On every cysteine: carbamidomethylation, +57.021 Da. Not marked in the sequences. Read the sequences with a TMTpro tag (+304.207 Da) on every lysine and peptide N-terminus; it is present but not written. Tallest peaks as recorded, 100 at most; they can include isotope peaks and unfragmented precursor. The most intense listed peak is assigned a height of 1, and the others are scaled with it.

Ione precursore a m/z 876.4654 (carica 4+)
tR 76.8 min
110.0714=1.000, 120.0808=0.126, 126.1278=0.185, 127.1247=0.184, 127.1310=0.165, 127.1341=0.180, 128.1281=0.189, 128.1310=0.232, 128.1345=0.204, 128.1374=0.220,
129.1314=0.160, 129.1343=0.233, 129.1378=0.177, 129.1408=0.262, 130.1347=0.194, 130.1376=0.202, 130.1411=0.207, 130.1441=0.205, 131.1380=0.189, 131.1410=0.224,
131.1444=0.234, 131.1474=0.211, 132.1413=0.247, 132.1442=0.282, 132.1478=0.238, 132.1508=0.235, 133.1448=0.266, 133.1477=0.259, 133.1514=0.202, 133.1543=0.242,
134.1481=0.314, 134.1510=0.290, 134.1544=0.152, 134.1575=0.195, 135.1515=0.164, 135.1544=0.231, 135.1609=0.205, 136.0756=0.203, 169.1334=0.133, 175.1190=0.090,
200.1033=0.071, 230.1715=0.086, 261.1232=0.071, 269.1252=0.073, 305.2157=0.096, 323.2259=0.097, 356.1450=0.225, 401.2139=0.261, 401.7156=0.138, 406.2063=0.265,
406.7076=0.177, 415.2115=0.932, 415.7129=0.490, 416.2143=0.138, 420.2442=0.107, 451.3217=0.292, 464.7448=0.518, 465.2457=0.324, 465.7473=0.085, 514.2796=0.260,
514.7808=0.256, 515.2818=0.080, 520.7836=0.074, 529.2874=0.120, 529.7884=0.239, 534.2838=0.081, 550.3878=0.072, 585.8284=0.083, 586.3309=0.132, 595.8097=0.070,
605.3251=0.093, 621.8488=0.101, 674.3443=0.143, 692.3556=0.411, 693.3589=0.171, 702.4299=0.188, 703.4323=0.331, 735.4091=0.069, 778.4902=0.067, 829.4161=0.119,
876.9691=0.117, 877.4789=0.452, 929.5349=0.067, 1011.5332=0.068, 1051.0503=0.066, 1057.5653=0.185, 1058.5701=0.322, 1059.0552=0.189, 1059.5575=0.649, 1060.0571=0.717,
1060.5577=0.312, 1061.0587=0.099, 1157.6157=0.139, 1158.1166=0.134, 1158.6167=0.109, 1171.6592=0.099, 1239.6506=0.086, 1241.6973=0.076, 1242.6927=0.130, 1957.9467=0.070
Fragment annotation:
451.3217,y1
778.4902,y4
1059.0552,y15²⁺
420.2442,b1
534.2838,b2
605.3251,b3
692.3556,b4
829.4161,b5
415.2115,b5²⁺
464.7448,b6²⁺
514.2796,b7²⁺
595.8097,b8²⁺
674.3443,b4-H2O
406.2063,b5-H2O²⁺
261.1232,int YP
269.1252,int PGN
465.2457,int PVPGN
110.0714,imm(H)
136.0756,imm(Y)
305.2157,whole tag
126.1278,reporter
127.1247,reporter
127.1310,reporter
127.1341,reporter
128.1281,reporter
128.1310,reporter
128.1345,reporter
128.1374,reporter
129.1314,reporter
129.1343,reporter
129.1378,reporter
129.1408,reporter
130.1347,reporter
130.1376,reporter
130.1411,reporter
130.1441,reporter
131.1380,reporter
131.1410,reporter
131.1444,reporter
131.1474,reporter
132.1413,reporter
132.1442,reporter
132.1478,reporter
132.1508,reporter
133.1448,reporter
133.1477,reporter
133.1514,reporter
133.1543,reporter
134.1481,reporter
134.1510,reporter
134.1544,reporter
134.1575,reporter
135.1515,reporter
135.1544,reporter
135.1609,reporter
406.7076,b5-H2O²⁺ M+1
415.7129,b5²⁺ M+1
416.2143,b5²⁺ M+2
514.7808,b7²⁺ M+1
515.2818,b7²⁺ M+2
693.3589,b4 M+1
Hits:
- N[Deamidated]NASHVVYPVPGNLEEEEWVRPVMK (prob. 90%)
- NN[Deamidated]ASHVVYPVPGNLEEEEWVRPVMK (prob. 5%)
Same sequence; the site is what is uncertain.
Formula: C145[13C]14H246N36[15N]4O46S
Calculated mass: 3501.8212 Da
Error: +3.2 ppm
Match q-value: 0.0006
Residues whose order the peaks leave open: P9-V10, P11-R21, P22-M24

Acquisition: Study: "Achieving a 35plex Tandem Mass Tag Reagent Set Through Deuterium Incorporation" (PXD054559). In terms of species, the sample is from Homo sapiens. The sample: material: cells. Digestion was done with trypsin. Fragmentation was done with HCD.